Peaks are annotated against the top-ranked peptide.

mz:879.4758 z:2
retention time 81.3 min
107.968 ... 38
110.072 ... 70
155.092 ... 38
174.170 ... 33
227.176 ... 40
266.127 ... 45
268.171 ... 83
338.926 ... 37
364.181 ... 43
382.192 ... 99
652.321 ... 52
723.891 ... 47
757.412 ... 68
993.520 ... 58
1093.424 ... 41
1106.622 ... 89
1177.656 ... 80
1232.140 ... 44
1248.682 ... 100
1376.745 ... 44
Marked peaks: H immonium 110.072, internal LL 227.176, y2+ 268.171, b3-H2O+ 364.181, b3+ 382.192, b6+ 652.321, y14++ 757.412, y10+ 1106.622, y11+ 1177.656, y12+ 1248.682, y13+ 1376.745
ID: LMHQAALLGQALQDSR(+6.02)
Estimated confidence: 0.90
Mods: a heavy SILAC label on R16 | Elemental formula: C68[13C]6H126N24O23S | Precursor mass error: +1.2 ppm | Matched intensity: 67% | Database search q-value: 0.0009 | From protein: Thioredoxin reductase 1, cytoplasmic (TXNRD1, Q16881) | Position in protein: 219-234 | Order not fixed by the main ion series: L1-M2, L7-D14, S15-R16

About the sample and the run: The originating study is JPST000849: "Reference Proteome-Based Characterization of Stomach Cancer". Sample species: Homo sapiens. The enzyme used for digestion was trypsin. Fragmentation by HCD; spectra measured on Q Exactive.